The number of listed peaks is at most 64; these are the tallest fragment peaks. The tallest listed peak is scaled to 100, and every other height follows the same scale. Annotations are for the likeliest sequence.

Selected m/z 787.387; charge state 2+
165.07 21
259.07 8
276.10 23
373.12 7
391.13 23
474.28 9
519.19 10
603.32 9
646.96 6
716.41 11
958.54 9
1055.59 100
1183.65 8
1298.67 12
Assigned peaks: b2-NH3 = 259.07 | b2 = 276.10 | b3-H2O = 373.12 | b3 = 391.13 | y3 = 474.28 | b4 = 519.19 | y4 = 603.32 | y5 = 716.41 | y7 = 958.54 | y8 = 1055.59 | y9 = 1183.65 | y10 = 1298.67
Ranked matches:
#1 M(ox)QDQPELLEWLR 99%
Chemical formula: C69H108N18O22S | Theoretical neutral mass: 1572.7606 Da | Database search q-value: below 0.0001 | Source protein: Uncharacterized protein (CHLRE_09g408851v5, A0A2K3DFG8) | Residues: 419-430 | Taxon: Chlamydomonas reinhardtii | Neutral mass: 1572.759 Da | Order taken from the database: M1-Q2, E6-L7, W10-R12

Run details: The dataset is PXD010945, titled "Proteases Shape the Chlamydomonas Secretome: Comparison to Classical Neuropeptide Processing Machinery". The sample was obtained from Chlamydomonas reinhardtii. Soluble secretome of mating Chlamydomonas reinhardtii gametes (plus and minus mixed) was analysed to find proteases and cleaved extracellular matrix proteins such as pherophorins. Proteins were fractionated by SDS-PAGE gel slices and identified by LC-MS/MS. Runs are replicate secretome preparations without a comparison between conditions. The proteins were cleaved with trypsin. The instrument was Orbitrap Fusion.